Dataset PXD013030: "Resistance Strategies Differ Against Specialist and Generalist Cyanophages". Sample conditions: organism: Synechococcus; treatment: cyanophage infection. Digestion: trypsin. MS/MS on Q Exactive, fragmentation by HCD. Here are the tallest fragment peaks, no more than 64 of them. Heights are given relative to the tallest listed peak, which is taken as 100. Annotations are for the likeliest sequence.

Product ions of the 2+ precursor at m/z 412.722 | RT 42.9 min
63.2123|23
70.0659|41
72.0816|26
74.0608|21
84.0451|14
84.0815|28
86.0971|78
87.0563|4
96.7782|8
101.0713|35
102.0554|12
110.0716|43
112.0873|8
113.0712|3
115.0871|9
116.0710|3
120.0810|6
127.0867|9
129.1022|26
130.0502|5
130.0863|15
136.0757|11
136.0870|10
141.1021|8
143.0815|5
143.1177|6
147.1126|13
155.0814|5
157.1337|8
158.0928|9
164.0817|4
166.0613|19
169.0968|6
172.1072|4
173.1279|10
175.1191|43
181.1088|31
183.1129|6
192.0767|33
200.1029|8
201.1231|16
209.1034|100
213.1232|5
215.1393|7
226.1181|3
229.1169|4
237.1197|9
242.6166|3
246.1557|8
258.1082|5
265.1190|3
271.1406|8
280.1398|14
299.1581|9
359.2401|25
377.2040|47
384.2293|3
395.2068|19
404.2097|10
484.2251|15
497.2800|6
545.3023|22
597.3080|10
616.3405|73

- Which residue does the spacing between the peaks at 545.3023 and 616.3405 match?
  With a residue mass of 71.0371, alanine (A) matches the gap of 71.0382.

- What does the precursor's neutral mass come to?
  A neutral mass of 823.429 Da follows from (m/z − 1.00728) × 2.

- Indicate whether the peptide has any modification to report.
  Modifications to report: none.

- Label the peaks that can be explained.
  immonium L/I = 86.0971, immonium H = 110.0716, immonium R-NH3 = 112.0873, AA-CO internal = 115.0871, AA internal = 143.0815, y1-NH3 = 158.0928, y1 = 175.1191, a2 = 181.1088, DI-CO internal = 201.1231, b2 = 209.1034, DI internal = 229.1169, y2 = 246.1557, AAD internal = 258.1082, b3 = 280.1398, y3 = 359.2401, y7++ = 377.2040, p-NH3++ = 404.2097, y5 = 545.3023, y6 = 616.3405

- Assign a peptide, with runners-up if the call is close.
  AHAADIAR
Confidence in the match: near certain

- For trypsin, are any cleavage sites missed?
  It has none.